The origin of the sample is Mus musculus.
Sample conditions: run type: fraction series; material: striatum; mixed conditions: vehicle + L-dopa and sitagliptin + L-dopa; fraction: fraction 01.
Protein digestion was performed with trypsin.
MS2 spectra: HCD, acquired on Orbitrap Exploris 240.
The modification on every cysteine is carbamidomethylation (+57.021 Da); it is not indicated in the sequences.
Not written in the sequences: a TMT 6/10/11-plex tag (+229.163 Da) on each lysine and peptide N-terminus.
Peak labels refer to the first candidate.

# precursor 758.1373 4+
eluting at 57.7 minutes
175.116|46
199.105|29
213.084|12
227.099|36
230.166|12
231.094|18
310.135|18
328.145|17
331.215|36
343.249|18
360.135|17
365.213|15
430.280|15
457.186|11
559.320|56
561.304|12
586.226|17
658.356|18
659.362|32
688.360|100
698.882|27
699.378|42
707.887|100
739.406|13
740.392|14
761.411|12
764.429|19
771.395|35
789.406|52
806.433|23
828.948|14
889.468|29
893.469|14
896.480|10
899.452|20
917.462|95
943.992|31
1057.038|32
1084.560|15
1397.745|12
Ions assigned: y1 at 175.116, PE-CO internal at 199.105, ET-H2O internal at 213.084, PE internal at 227.099, tag ion at 230.166, ET internal at 231.094, PET-H2O internal at 310.135, PET internal at 328.145, y2 at 331.215, b1 at 343.249, EET internal at 360.135, PPVA internal at 365.213, b2 at 430.280, PETE internal at 457.186, b3 at 559.320, y10++ at 561.304, PETEE internal at 586.226, y12++ at 659.362, b4 at 688.360, y13-H2O++ at 698.882, y13-NH3++ at 699.378, y13++ at 707.887, y6-H2O at 739.406, y6-NH3 at 740.392, a5 at 761.411, y14++ at 764.429, b5-H2O at 771.395, b5 at 789.406, y15++ at 828.948, a6 at 889.468, y16++ at 893.469, y8-NH3 at 896.480, b6-H2O at 899.452, b6 at 917.462, y17++ at 943.992, y19++ at 1057.038, y13-NH3 at 1397.745
Match: ISEETQPETEELPPVAHGVPITDRR - secure, 99%
Chemical formula: C128[13C]4H214N35[15N]O45 | Share of listed intensity explained: 95% | Cleavages seen: 15 of 24 | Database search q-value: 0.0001 | Protein: Protein IMPACT (Impact, O55091) | Position in protein: 158-182 | Precursor neutral mass: 3028.520 Da | Residues whose order the peaks leave open: P7-E8, P14-V15, A16-D23